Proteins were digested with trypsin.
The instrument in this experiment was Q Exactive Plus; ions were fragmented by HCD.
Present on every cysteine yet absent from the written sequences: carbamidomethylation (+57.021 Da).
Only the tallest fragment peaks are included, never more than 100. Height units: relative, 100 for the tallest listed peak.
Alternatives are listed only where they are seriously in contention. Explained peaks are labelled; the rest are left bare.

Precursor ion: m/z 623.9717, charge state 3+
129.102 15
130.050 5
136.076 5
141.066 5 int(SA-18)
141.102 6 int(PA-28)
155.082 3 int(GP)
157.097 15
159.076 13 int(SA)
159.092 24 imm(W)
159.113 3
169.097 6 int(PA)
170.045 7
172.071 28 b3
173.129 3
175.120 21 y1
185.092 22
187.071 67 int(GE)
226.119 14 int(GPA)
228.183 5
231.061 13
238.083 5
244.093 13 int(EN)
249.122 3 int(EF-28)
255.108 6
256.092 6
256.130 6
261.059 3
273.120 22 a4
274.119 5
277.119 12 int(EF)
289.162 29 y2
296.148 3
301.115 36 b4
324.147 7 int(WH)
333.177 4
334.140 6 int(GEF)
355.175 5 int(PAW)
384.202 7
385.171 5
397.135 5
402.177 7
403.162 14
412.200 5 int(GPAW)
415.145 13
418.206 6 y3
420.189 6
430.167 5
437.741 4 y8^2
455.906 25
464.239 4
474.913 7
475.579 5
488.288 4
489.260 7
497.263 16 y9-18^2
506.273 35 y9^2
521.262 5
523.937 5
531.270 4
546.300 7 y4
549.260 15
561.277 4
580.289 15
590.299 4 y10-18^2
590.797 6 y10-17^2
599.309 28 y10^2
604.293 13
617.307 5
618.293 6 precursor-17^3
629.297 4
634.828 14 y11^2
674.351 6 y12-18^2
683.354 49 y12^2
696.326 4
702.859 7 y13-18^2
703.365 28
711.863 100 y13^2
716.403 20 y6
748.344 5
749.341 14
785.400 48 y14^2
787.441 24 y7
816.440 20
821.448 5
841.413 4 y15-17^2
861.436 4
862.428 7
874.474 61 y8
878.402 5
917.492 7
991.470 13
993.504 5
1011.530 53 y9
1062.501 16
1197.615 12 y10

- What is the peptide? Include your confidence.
  GGGEFGPAWHSAGLKENR
Certainty: 99%
Not ruled out: none
Likely interfering peptide: DDTTIVDGVGEK (2+, m/z 624.80): 231.061 (b2), 333.177 (y3), 604.293 (y6), 703.365 (y7), 816.440 (y8), 917.492 (y9)